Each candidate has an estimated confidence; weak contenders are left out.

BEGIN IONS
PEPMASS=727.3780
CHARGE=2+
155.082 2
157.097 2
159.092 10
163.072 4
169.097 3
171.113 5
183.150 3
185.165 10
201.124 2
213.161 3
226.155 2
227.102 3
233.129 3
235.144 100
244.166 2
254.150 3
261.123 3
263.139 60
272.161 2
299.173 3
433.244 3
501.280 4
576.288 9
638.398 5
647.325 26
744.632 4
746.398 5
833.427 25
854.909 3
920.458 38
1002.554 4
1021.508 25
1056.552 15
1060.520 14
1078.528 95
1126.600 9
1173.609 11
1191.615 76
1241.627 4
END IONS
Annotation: {"W immonium": 159.092, "y2": 163.072, "IG internal": 171.113, "VI-CO internal": 185.165, "VI internal": 213.161, "a2": 235.144, "IGT-H2O internal": 254.150, "b2": 263.139, "IGT internal": 272.161, "b4": 433.244, "y5": 576.288, "y6": 647.325, "y7": 746.398, "y8": 833.427, "y9": 920.458, "y10": 1021.508, "y11-H2O": 1060.520, "y11": 1078.528, "y12-H2O": 1173.609, "y12": 1191.615}
Ranked matches: {"YVIGTSSVARAWSG": "99%"}
Modified residues: none; Chemical formula: C65H100N18O20; Calculated mass: 1452.7361 Da; Intensity explained: 87%; Bond coverage: 9 of 13; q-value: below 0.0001; Stretches of unproven order: Y1-V2, R10-W12, S13-G14

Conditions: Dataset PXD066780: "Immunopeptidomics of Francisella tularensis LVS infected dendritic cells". These peptides were analyzed without prior protease digestion. Run on Q Exactive.